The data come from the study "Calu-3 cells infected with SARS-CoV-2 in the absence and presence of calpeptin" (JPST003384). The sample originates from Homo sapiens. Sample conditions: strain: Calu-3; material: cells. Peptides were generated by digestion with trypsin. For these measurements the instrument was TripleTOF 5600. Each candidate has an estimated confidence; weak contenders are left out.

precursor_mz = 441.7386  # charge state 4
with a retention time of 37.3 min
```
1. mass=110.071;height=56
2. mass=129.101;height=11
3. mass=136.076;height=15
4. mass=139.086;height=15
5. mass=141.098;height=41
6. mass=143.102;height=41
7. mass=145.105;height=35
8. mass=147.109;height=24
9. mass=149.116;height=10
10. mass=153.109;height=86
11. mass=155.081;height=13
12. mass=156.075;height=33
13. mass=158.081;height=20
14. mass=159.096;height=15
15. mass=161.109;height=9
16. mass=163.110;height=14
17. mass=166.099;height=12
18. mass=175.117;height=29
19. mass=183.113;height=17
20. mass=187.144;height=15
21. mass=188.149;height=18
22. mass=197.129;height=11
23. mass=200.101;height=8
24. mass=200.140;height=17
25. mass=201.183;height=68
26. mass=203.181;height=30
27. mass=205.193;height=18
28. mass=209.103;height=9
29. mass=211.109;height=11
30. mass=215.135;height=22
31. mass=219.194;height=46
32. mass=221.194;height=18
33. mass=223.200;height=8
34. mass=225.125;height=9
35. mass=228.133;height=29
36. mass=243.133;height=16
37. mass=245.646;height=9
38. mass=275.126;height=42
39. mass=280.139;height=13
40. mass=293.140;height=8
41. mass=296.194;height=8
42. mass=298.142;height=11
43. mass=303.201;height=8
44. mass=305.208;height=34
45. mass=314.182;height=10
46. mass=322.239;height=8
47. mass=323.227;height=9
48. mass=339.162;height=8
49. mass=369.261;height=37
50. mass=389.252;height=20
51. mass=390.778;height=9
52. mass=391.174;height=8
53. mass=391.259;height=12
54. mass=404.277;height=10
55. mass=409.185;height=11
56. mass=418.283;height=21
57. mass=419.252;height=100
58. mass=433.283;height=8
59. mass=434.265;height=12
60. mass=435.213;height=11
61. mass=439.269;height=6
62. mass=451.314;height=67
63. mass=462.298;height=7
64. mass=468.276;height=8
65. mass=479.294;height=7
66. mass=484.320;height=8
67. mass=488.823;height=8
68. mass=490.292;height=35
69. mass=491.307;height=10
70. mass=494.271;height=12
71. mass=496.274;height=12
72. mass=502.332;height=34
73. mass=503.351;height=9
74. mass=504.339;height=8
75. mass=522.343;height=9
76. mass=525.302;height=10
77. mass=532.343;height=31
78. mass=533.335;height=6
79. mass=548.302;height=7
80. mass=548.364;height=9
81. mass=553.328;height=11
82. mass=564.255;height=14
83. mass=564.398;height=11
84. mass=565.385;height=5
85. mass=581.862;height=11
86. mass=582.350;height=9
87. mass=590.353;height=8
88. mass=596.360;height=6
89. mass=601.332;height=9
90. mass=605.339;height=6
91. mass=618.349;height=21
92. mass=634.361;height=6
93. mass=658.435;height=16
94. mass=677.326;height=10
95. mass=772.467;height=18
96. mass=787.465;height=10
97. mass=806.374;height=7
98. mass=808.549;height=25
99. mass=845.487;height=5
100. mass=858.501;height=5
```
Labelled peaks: 156.075 is y1; 293.140 is y2; 435.213 is y4; 564.255 is y5; 677.326 is y6; 806.374 is y7; 419.252 is b1; 490.292 is b2; 618.349 is b3; 845.487 is b5; 275.126 is y2-18; 601.332 is b3-17; 391.259 is a1; 462.298 is a2; 590.353 is a3; 110.071 is imm(H)
Proposed peptide: (itraq8)-NAQLNIELEAAHH
P(correct): 99%
Modifications: an iTRAQ 8-plex tag on the N-terminus; Backbone bonds with an ion: 10 of 12; Source protein: Nicotinamide phosphoribosyltransferase (NAMPT, P43490); Neutral mass: 1762.925 Da; Order not fixed by the main ion series: L4-N5